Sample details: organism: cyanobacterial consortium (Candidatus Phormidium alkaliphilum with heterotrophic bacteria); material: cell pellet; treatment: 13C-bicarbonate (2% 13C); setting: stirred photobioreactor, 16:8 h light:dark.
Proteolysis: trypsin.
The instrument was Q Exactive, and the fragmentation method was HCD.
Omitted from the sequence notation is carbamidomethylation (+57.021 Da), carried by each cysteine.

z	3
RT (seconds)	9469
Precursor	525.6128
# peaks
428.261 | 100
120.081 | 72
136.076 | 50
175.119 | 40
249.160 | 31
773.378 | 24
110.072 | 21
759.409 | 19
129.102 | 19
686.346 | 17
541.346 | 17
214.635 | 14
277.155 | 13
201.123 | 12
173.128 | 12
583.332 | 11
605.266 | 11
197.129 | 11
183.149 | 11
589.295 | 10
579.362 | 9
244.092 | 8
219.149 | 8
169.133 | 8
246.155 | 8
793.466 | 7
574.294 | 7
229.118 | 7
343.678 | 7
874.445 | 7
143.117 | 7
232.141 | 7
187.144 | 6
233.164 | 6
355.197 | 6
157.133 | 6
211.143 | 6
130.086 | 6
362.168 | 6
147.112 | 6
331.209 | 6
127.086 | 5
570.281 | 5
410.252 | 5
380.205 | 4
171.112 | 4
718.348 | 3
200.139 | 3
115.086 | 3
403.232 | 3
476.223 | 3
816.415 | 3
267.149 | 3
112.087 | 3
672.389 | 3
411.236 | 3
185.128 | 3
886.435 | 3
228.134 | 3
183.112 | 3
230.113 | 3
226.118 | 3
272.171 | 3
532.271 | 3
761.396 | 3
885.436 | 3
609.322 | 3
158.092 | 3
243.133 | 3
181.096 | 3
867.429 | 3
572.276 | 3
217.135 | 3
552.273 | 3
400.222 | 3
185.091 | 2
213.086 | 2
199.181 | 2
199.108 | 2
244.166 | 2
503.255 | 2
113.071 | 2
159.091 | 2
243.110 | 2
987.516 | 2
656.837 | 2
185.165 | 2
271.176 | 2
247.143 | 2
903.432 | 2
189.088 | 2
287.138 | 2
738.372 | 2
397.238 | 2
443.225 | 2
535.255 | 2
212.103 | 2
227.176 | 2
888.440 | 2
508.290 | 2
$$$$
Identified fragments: 175.119 -> y1 +R, 232.141 -> y2 +G, 331.209 -> y3 +V, 428.261 -> y4 +P, 214.635 -> y4^2, 541.346 -> y5 +I, 271.176 -> y5^2, 759.409 -> y7 +AM(+15.99), 874.445 -> y8 +D, 230.113 -> b2 +QT, 287.138 -> b3 +G, 400.222 -> b4 +I, 816.415 -> b8, 158.092 -> y1-NH3, 410.252 -> y4-H2O, 411.236 -> y4-NH3, 212.103 -> b2-H2O, 213.086 -> b2-NH3, 570.281 -> b6-H2O, 112.087 -> imm R-NH3
Top hit: QTGITSIDAM(+15.99)IPVGR - secure
Formula: C66H115N19O23S
Theoretical neutral mass: 1573.8134 Da
Mass error: +2.0 ppm
Explained intensity: 30%
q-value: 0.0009
Measured neutral mass: 1573.817 Da